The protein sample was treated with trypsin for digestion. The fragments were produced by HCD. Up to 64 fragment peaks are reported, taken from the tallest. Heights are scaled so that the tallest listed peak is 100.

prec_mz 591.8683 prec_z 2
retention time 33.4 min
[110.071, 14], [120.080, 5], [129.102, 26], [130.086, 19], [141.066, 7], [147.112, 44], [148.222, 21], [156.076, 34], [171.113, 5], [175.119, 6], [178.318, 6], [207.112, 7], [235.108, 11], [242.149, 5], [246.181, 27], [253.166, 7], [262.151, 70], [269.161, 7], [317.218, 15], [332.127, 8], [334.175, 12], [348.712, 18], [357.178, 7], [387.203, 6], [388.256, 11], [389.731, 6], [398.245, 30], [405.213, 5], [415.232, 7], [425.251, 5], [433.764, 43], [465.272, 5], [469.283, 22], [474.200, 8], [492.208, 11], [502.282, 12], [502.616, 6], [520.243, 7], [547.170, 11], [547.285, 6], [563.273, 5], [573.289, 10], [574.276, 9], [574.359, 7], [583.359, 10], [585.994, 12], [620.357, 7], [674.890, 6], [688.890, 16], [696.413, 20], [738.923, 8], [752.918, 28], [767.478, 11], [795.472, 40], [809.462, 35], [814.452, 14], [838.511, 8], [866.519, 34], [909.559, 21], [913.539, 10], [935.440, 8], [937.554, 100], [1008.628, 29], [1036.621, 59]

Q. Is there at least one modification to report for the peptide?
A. No modification to report.

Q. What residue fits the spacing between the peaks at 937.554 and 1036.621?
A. The residue matching the gap of 99.067 is valine (V), residue mass 99.068.

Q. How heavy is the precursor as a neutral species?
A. 1181.722 Da [(m/z − 1.00728) × 2].

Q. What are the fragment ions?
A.
* 147.112 = y1
* 246.181 = y2
* 317.218 = y3
* 388.256 = y4
* 913.539 = y9
* 696.413 = b6
* 348.712 = b6^2
* 398.245 = b7^2
* 866.519 = b8
* 433.764 = b8^2
* 937.554 = b9
* 469.283 = b9^2
* 1036.621 = b10
* 129.102 = y1-H2O
* 130.086 = y1-NH3
* 253.166 = b2-NH3
* 389.731 = b7-NH3^2
* 425.251 = b8-NH3^2
* 909.559 = a9
* 1008.628 = a10
* 583.359 = parent-NH3^2
* 171.113 = int(VA)
* 242.149 = int(QL)

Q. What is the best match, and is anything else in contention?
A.
1) LRGQLQVAAVK | 99%

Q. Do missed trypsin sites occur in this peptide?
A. 1, located after R2.

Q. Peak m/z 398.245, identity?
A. m/z: 398.245 | Ion: b7^2 | Description: the first 7 residues (LRGQLQV), charge 2+

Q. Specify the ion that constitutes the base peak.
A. m/z 937.554 is assigned as b9, that is, the first 9 residues (LRGQLQVAA), charge 1+.